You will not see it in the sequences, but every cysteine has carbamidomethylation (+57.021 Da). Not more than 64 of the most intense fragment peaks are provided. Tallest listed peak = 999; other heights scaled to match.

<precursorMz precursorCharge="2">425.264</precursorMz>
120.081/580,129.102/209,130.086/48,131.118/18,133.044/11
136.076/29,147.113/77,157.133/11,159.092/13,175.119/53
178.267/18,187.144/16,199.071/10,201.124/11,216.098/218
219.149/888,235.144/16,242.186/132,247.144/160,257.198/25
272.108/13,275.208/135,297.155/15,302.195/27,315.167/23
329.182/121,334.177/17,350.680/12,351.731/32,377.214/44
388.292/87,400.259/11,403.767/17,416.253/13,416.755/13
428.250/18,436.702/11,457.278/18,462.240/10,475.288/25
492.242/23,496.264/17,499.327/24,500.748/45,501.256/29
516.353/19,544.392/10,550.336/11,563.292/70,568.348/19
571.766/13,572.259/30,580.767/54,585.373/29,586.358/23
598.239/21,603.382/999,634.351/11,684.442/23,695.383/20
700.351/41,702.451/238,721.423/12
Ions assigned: 147.113 y1; 275.208 y2; 388.292 y3; 516.353 y4; 603.382 y5; 302.195 y5(2+); 702.451 y6; 351.731 y6(2+); 247.144 b2; 334.177 b3; 462.240 b4; 129.102 y1-H2O; 130.086 y1-NH3; 257.198 y2-H2O; 499.327 y4-NH3; 585.373 y5-H2O; 586.358 y5-NH3; 684.442 y6-H2O; 219.149 a2; 216.098 internal SQ; 242.186 internal LK; 297.155 internal VSQ-H2O; 315.167 internal VSQ; 329.182 internal SQL; 428.250 internal VSQL; 457.278 internal SQLK; 120.081 immonium F
Rank 1: FVSQLKK
Confidence: confident
Chemical formula: C40H68N10O10
Calculated mass: 848.5120 Da
Backbone bonds with an ion: 6 of 6
From protein: Large ribosomal subunit protein eL20 (Rpl18a, P62717)
Protein positions: 47-53
Order taken from the database: none

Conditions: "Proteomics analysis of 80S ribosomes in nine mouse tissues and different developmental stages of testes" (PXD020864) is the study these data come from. organism=Mus musculus. The study profiles the protein composition of 80S monosomes purified from nine adult mouse tissues to look for tissue-specific ribosome heterogeneity. It also profiles testes at 1, 2, 3 and 4 weeks after birth to follow ribosome composition during testis development. The proteins were cleaved with trypsin. The mass spectrometer used was Orbitrap Fusion Lumos, with HCD as the fragmentation method.